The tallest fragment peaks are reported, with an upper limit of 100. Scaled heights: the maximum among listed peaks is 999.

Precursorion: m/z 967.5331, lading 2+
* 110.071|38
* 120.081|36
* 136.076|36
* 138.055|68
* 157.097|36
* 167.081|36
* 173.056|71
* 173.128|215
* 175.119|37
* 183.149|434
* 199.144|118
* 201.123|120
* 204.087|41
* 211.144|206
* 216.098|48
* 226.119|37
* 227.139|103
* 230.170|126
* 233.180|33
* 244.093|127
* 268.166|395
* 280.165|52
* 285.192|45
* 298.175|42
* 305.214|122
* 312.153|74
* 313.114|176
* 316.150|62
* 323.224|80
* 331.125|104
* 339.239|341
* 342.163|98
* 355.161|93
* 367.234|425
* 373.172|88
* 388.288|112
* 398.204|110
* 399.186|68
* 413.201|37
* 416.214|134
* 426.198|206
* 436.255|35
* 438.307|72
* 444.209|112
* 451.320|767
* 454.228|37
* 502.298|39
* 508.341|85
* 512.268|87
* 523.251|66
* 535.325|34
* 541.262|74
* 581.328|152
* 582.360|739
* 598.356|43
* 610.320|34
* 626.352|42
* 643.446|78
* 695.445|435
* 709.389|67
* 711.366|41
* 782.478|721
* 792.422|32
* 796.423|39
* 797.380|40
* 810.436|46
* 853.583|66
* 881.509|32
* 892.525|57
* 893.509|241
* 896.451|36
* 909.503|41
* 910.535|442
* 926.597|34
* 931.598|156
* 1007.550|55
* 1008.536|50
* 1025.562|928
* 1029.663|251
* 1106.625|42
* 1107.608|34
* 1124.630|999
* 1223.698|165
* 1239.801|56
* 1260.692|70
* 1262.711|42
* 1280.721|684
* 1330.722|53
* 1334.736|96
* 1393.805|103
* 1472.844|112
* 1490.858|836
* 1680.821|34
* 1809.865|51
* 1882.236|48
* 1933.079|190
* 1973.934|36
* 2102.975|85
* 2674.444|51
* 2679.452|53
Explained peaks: 451.32: y1, 582.36: y2, 695.45: y3, 782.48: y4, 910.54: y5, 1025.56: y6, 1124.63: y7, 1223.70: y8, 1280.72: y9, 1393.81: y10, 1490.86: y11, 201.12: b2, 316.15: b3, 373.17: b4, 444.21: b5, 541.26: b6, 711.37: b8, 810.44: b9, 909.50: b10, 892.53: y5-H2O, 893.51: y5-NH3, 1007.55: y6-H2O, 1008.54: y6-NH3, 1106.63: y7-H2O, 1107.61: y7-NH3, 1262.71: y9-H2O, 1472.84: y11-H2O, 355.16: b4-H2O, 426.20: b5-H2O, 523.25: b6-H2O, 792.42: b9-H2O, 173.13: a2, 416.21: a5, 881.51: a10, 157.10: GV internal, 173.06: DG internal, 183.15: PI-CO internal, 199.14: VV internal, 211.14: PI internal, 216.10: QS internal, 226.12: GAP internal, 244.09: DQ internal, 268.17: PIG internal, 313.11: DQS-H2O internal, 331.13: DQS internal, 367.23: PIGV internal, 581.33: PIGVVD internal, 305.21: intact tag
Proposed peptide: SLDGAPIGVVDQSLMK[TMTpro] (firm)
Elemental formula: C78[13C]7H145N19[15N]2O27S; Calculated mass: 1933.0515 Da; Intensity explained: 75%; Organism: Rattus norvegicus; Measured neutral mass: 1933.052 Da

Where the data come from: Organism(s): Rattus norvegicus. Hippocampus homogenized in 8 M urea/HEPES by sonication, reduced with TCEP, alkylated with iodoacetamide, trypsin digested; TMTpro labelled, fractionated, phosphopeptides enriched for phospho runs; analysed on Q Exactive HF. The sample: material: hippocampus; time: young adult (8 weeks old at start); tmt mix: ethanol gavage and water gavage rats; fraction: 19. Proteins were subjected to digestion with trypsin. The mass spectrometer used for acquisition was Q Exactive HF.